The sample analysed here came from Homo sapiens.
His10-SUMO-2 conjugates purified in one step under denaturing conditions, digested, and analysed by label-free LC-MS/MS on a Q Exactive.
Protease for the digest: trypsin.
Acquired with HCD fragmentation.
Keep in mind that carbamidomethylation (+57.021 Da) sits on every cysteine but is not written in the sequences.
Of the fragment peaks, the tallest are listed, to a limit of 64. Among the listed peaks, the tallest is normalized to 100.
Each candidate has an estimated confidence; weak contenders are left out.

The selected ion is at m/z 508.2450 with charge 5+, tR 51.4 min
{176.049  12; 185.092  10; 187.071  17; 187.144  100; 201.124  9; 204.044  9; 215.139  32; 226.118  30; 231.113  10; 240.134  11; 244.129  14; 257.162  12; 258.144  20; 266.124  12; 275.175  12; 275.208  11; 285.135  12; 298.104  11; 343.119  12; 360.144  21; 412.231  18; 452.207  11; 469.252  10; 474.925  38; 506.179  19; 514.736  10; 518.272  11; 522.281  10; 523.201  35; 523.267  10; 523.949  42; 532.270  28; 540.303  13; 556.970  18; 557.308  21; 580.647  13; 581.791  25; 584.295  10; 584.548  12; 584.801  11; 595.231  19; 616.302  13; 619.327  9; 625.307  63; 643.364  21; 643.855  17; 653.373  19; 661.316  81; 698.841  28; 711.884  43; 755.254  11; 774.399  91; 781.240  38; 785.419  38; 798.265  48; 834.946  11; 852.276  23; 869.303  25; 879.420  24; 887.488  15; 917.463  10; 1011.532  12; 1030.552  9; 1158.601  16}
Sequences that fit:
* (carb)-CRYCDAVFHERYALIQHQK (0.99)
Mods: carbamylation on the N-terminus | Theoretical neutral mass: 2536.1852 Da | Precursor error: +1.3 ppm | Intensity explained: 39% | Bond coverage: 9 of 18 | Species: Homo sapiens
Interpreted peaks: 176.049 a1, 204.044 b1, 257.162 y2-H2O, 258.144 y2-NH3, 275.175 y2, 343.119 b2-NH3, 360.144 b2, 412.231 y3, 474.925 y11+++, 506.179 b3-NH3, 522.281 y4-H2O, 523.267 y4-NH3, 523.949 y12+++, 556.970 y13+++, 557.308 y13+++ M+1, 580.647 y14+++, 595.231 RYCD internal, 653.373 y5, 711.884 y11++, 781.240 b5-NH3, 785.419 y12++, 798.265 b5, 834.946 y13++, 852.276 b6-NH3, 869.303 b6